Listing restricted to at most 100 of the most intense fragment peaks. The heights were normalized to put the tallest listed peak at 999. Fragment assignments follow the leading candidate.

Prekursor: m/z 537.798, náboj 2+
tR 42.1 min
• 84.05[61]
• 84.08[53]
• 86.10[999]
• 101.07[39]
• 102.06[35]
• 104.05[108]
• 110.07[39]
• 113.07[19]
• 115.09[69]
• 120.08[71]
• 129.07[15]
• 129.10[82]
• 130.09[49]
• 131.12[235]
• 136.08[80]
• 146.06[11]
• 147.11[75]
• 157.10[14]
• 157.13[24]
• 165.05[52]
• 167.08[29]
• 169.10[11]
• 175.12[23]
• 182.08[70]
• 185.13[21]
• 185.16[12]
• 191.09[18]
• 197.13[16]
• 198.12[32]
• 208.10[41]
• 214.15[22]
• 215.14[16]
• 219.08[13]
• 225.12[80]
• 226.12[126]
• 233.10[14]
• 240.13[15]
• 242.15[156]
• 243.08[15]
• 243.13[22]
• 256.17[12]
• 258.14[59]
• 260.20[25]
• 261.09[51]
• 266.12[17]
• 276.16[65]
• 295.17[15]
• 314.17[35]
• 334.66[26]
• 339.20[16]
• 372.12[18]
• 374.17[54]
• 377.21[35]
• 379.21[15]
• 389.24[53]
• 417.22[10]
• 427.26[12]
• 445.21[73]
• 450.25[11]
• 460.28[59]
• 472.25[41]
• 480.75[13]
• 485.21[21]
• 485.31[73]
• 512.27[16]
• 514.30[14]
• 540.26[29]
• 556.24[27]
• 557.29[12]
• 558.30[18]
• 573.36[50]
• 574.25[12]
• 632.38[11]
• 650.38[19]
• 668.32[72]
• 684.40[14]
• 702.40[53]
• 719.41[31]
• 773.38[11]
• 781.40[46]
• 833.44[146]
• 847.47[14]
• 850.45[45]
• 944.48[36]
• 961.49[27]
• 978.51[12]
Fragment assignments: y1 +K = 147.11; y2 +E = 276.16; y3 +I = 389.24; y4 +A = 460.28; y5 +L = 573.36; y6 +E = 702.40; y7 +M = 833.44; b2 +LQ = 242.15; y1-H2O = 129.10; y1-NH3 = 130.09; y2-H2O = 258.14; y6-H2O = 684.40; y8-NH3 = 944.48; y8-H2O++ = 472.25; b2-NH3 = 225.12; b4-NH3 = 485.21; a2 = 214.15; LA-CO internal = 157.13; LA internal = 185.13; EL-CO internal = 215.14; ME-CO internal = 233.10; ME-H2O internal = 243.08; EL internal = 243.13; ME internal = 261.09; ELA internal = 314.17; MEL internal = 374.17; ELAI internal = 427.26; MELA internal = 445.21; E-H2O immonium = 84.05; K-NH3 immonium = 84.08; L/I immonium = 86.10; Q immonium = 101.07; E immonium = 102.06; M immonium = 104.05
Peptide candidates:
#1 LQMELAIEK, 99%
Molecular formula: C47H83N11O15S; Theoretical neutral mass: 1073.5791 Da; Intensity explained: 61%; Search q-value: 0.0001; Residues the ladder does not order: L1-Q2

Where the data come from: Digestion enzyme: trypsin. The fragments were produced by HCD.